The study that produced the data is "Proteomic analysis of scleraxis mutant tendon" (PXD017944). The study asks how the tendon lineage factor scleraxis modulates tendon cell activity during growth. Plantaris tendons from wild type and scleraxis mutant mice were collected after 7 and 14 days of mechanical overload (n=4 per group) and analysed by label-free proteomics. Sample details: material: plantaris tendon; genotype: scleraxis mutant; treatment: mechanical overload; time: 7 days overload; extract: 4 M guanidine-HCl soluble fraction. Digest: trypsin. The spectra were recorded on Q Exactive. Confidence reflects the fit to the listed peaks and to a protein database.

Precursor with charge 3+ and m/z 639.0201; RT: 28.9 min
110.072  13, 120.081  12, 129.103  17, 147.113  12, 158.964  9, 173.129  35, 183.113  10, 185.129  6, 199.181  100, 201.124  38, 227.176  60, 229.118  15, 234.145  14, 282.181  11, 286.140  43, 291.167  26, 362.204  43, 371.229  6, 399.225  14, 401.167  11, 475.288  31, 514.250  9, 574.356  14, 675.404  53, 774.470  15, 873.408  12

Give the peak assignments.
147.11 is y1 | 234.15 is y2 | 291.17 is y3 | 362.20 is y4 | 475.29 is y5 | 574.36 is y6 | 675.40 is y7 | 774.47 is y8 | 227.18 is b2 | 129.10 is y1-H2O | 199.18 is a2 | 173.13 is internal-TV-CO | 183.11 is internal-TV-H2O | 185.13 is internal-IA | 201.12 is internal-TV | 229.12 is internal-LD | 286.14 is internal-LDG | 399.23 is internal-ILDG | 401.17 is internal-DGLD

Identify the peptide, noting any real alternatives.
IILDGLDADNTVTVIAGSK
Confidence in the match: 99%

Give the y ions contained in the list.
y1, y2, y3, y4, y5, y6, y7 and y8.